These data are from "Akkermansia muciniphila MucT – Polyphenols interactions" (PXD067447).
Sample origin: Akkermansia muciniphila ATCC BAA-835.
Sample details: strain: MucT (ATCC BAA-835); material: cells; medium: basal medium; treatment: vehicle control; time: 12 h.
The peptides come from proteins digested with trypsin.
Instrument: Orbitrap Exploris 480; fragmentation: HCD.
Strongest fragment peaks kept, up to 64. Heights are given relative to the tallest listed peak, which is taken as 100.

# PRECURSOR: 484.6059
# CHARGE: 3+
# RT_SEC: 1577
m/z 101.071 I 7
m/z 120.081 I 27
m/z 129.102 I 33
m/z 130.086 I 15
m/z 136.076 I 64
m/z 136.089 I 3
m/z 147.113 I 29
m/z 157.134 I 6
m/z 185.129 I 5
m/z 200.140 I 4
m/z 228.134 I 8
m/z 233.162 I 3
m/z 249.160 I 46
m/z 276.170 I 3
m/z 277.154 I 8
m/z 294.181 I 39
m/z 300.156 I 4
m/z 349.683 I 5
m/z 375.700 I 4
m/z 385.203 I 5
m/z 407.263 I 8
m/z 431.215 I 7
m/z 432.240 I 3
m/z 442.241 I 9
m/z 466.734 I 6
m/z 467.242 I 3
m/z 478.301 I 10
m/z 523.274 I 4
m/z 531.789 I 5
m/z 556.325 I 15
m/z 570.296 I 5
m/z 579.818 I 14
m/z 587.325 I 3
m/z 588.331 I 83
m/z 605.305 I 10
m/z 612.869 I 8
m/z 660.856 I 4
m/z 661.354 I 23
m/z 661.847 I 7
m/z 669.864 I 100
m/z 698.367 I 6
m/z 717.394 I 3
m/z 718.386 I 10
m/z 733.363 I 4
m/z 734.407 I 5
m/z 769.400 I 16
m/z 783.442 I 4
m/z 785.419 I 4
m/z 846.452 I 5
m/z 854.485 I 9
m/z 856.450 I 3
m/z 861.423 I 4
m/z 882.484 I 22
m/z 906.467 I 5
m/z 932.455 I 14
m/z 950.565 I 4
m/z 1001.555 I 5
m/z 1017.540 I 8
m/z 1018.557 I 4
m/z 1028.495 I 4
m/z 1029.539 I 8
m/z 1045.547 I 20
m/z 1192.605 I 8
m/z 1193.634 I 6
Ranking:
  LYLRGDQQALFK [firm]
Modifications: none
Share of listed intensity explained: 71%
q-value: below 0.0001
Protein: Biopolymer transporter ExbD (Amuc_0547, B2UP15)
Protein positions: 123-134
Species: Akkermansia muciniphila
Observed mass: 1450.796 Da
Order not fixed by the main ion series: G5-D6
Matched peaks:
101.071: imm Q
120.081: imm F
129.102: y1-H2O
130.086: y1-NH3
136.076: imm Y
147.113: y1
157.134: int(AL-CO)
185.129: int(AL)
249.160: a2
276.170: y2-H2O
277.154: b2
294.181: y2
407.263: y3
442.241: int(LRGD)
478.301: y4
523.274: b9++
531.789: y9++
579.818: b10++
588.331: y10++
660.856: y11-H2O++
661.354: y11-NH3++
669.864: y11++
717.394: y6-NH3
718.386: b6
734.407: y6
846.452: b7
906.467: y8
1045.547: b9